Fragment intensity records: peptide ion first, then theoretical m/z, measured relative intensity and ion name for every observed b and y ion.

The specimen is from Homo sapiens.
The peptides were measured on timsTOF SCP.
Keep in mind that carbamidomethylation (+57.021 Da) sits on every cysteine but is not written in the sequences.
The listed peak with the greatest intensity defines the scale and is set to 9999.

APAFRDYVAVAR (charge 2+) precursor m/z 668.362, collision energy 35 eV
240.134 6240 [b3] / 387.203 7524 [b4] / 416.262 9355 [y4] / 515.330 9633 [y5]
543.304 4221 [b5] / 658.331 5414 [b6] / 678.393 9999 [y6] / 793.420 7338 [y7]
821.394 5229 [b7] / 920.462 1926 [b8] / 1090.568 8349 [b10] / 1161.605 3762 [b11]

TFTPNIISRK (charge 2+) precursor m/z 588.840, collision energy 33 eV
249.123 3872 [b2] / 350.171 6127 [b3] / 390.246 6967 [y3] / 503.330 6259 [y4]
616.414 9999 [y5] / 674.351 4646 [b6] / 730.457 4450 [y6] / 827.510 5161 [y7]
928.557 3032 [y8]

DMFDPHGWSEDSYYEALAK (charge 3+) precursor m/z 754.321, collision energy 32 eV
247.075 4428 [b2] / 331.234 1744 [y3] / 347.692 7851 [y6^2] / 394.143 5839 [b3]
402.271 8656 [y4] / 429.224 6576 [y7^2] / 509.170 4094 [b4] / 530.253 7245 [y9^2]
531.314 7514 [y5] / 601.732 7114 [b10^2] / 694.377 9999 [y6] / 702.762 3623 [b12^2]
743.282 6176 [b6] / 857.440 4631 [y7] / 865.825 5771 [b14^2] / 876.897 5165 [y15^2]
934.410 3488 [y16^2] / 944.472 6108 [y8] / 986.383 3825 [b8] / 1007.945 7314 [y17^2]
1059.499 3960 [y9] / 1073.415 2954 [b9] / 1275.574 3288 [y11]

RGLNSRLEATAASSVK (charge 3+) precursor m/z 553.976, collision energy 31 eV
246.181 8881 [y2] / 333.213 9999 [y3] / 420.245 4223 [y4] / 488.769 5341 [y10^2]
528.289 4533 [b5] / 549.804 7265 [b10^2] / 585.323 8197 [b11^2] / 620.841 5712 [b12^2]
664.357 5776 [b13^2] / 707.873 7206 [b14^2] / 723.899 6894 [y14^2]

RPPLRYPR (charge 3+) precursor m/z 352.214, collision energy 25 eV
254.161 8236 [b2] / 272.172 1177 [y2] / 310.703 6576 [b5^2] / 351.214 6201 [b3]
401.240 1925 [y6^2] / 435.235 5292 [y3] / 440.761 4277 [b7^2] / 449.767 9999 [y7^2]
464.298 5239 [b4] / 591.336 6952 [y4] / 620.399 1711 [b5] / 801.473 2246 [y6]
898.526 1871 [y7]

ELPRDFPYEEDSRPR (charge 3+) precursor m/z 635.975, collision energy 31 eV
258.156 8886 [y4^2] / 272.172 6733 [y2] / 315.670 9999 [y5^2] / 340.187 2614 [b3]
379.695 6337 [b6^2] / 380.191 8954 [y6^2] / 428.222 6210 [b7^2] / 496.288 4641 [b4]
515.305 3071 [y4] / 574.770 8036 [y9^2] / 611.315 4968 [b5] / 630.332 6664 [y5]
648.304 6601 [y10^2] / 705.818 7778 [y11^2] / 758.383 5361 [b6] / 759.374 4182 [y6]
888.417 6733 [y7] / 1147.542 4314 [b9] / 1148.533 2942 [y9] / 1391.611 4248 [b11]

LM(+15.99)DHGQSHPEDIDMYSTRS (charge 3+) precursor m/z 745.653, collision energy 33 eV
376.154 3610 [b3] / 613.294 2167 [y5] / 632.257 7499 [b11^2] / 657.288 500 [y11^2]
744.334 4611 [y6] / 746.312 9999 [b13^2] / 785.325 2612 [b7] / 987.916 6220 [y17^2]

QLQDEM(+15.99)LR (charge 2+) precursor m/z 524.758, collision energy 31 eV
288.203 9999 [y2] / 370.208 8622 [b3] / 435.238 3620 [y3] / 564.281 7929 [y4]
679.308 5605 [y5] / 761.313 8876 [b6] / 807.367 4397 [y6] / 920.451 8017 [y7]

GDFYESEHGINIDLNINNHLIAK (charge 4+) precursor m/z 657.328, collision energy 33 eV
320.124 6474 [b3] / 331.234 3032 [y3] / 518.799 8608 [y9^2] / 581.377 2295 [y5]
809.463 5082 [y7] / 900.000 7704 [y16^2] / 964.521 9999 [y17^2] / 1036.590 6474 [y9]

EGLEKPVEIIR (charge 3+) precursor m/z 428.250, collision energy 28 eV
288.203 6884 [y2] / 401.287 9853 [y3] / 530.330 7465 [y4] / 629.398 4782 [y5]
726.451 9999 [y6] / 753.414 2680 [b7] / 854.546 5434 [y7]

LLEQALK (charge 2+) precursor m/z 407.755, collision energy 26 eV
260.197 3740 [y2] / 331.234 3320 [y3] / 356.218 2900 [b3] / 459.293 3130 [y4]
484.277 2290 [b4] / 555.314 3510 [b5] / 588.335 6869 [y5] / 701.419 9999 [y6]

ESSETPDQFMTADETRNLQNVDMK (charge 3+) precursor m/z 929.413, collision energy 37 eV
278.153 6816 [y2] / 393.180 7787 [y3] / 433.157 9027 [b4] / 534.204 9555 [b5]
734.350 4602 [y6] / 746.284 6015 [b7] / 767.370 9999 [y13^2] / 817.894 7875 [y14^2]
874.342 7699 [b8] / 883.414 9823 [y15^2] / 956.948 6904 [y16^2] / 1127.017 2389 [y19^2]
1147.995 8759 [b20^2] / 1177.541 8671 [y20^2]

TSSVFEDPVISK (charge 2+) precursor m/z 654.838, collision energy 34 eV
234.145 3999 [y2] / 276.119 3549 [b3] / 347.229 4951 [y3] / 375.187 4751 [b4]
446.297 3650 [y4] / 522.256 3999 [b5] / 543.350 5000 [y5] / 658.377 9999 [y6]
766.325 3349 [b7] / 787.420 6699 [y7] / 934.488 5952 [y8] / 962.447 1250 [b9]
1033.556 3750 [y9] / 1075.531 1200 [b10] / 1120.589 2800 [y10]

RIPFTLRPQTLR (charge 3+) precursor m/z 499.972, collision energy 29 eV
288.203 2663 [y2] / 307.685 7592 [y5^2] / 442.277 3613 [y7^2] / 442.777 3103 [b7^2]
492.801 2372 [y8^2] / 514.314 3723 [b4] / 517.309 2007 [y4] / 555.333 6059 [b9^2]
566.335 3103 [y9^2] / 605.856 5219 [b10^2] / 614.362 1642 [y5] / 614.862 4270 [y10^2]
615.361 9999 [b5] / 662.398 328 [b11^2] / 671.404 365 [y11^2] / 728.445 1570 [b6]
984.595 2043 [y8]